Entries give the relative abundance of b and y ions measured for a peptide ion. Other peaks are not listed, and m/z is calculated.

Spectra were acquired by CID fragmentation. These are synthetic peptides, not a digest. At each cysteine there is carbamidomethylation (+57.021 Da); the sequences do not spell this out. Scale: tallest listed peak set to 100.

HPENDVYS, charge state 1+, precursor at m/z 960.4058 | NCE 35
593.231 / 19 <b5>, 692.300 / 47 <b6>, 726.294 / 21 <y6>,
823.347 / 100 <y7>, 855.363 / 71 <b7>

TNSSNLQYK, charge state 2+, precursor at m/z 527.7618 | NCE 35
216.098 / 32 <b2>, 303.130 / 6 <b3>, 310.176 / 21 <y2>,
390.162 / 1 <b4>, 420.217 / 4 <y7++>, 438.235 / 14 <y3>,
477.238 / 6 <y8++>, 504.205 / 3 <b5>, 551.319 / 10 <y4>,
617.289 / 4 <b6>, 665.362 / 16 <y5>, 745.348 / 4 <b7>,
752.394 / 25 <y6>, 839.426 / 100 <y7>, 908.411 / 4 <b8>,
953.469 / 2 <y8>

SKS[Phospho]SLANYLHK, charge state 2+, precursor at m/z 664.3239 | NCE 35
216.134 / 59 <b2>, 284.172 / 22 <y2>, 292.128 / 1 <b5++>,
337.685 / 6 <y5++>, 373.203 / 3 <y6++>, 383.133 / 6 <b3>,
397.256 / 18 <y3>, 429.745 / 7 <y7++>, 466.200 / 2 <b8++>,
470.165 / 3 <b4>, 473.261 / 9 <y8++>, 522.742 / 7 <b9++>,
556.760 / 43 <y9++>, 560.319 / 47 <y4>, 583.249 / 28 <b5>,
591.271 / 61 <b10++>, 620.808 / 20 <y10++>, 654.286 / 12 <b6>,
674.362 / 33 <y5>, 745.399 / 83 <y6>, 768.329 / 16 <b7>,
858.483 / 23 <y7>, 931.392 / 14 <b8>, 945.515 / 100 <y8>,
1044.476 / 15 <b9>, 1112.514 / 38 <y9>, 1181.535 / 30 <b10>